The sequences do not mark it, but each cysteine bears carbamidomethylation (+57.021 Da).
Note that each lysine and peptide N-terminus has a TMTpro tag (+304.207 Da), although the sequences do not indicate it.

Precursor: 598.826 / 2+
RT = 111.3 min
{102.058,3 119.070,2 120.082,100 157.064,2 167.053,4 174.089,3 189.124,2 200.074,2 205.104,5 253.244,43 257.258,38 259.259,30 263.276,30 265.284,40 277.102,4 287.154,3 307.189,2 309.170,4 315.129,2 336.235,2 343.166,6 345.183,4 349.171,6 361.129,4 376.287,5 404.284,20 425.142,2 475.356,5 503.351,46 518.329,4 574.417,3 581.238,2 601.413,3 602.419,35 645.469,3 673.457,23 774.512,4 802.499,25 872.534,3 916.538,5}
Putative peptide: VVVAENFD (confidence 0.98)
Modifications: only the fixed ones | Monoisotopic mass: 1195.6409 Da | Matched intensity: 50% | Cleavages seen: 6 of 7 | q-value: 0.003 | Specificity: one end was not made by the enzyme | Order not shown by the fragments: F7-D8
Matched peaks:
{102.058,3[none] 119.070,2[none] 120.082,100[Imm-F] 157.064,2[none] 167.053,4[none] 174.089,3[none] 189.124,2[none] 200.074,2[none] 205.104,5[none] 253.244,43[none] 257.258,38[none] 259.259,30[none] 263.276,30[none] 265.284,40[none] 277.102,4[none] 287.154,3[none] 307.189,2[none] 309.170,4[none] 315.129,2[AEN internal] 336.235,2[none] 343.166,6[none] 345.183,4[none] 349.171,6[none] 361.129,4[none] 376.287,5[a1] 404.284,20[b1] 425.142,2[none] 475.356,5[a2] 503.351,46[b2] 518.329,4[none] 574.417,3[none] 581.238,2[none] 601.413,3[none] 602.419,35[b3] 645.469,3[none] 673.457,23[b4] 774.512,4[none] 802.499,25[b5] 872.534,3[none] 916.538,5[b6]}

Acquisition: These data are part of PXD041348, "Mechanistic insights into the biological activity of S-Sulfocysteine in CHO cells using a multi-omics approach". Species of origin: Cricetulus griseus. Proteins were subjected to digestion with trypsin. Acquired on timsTOF Pro.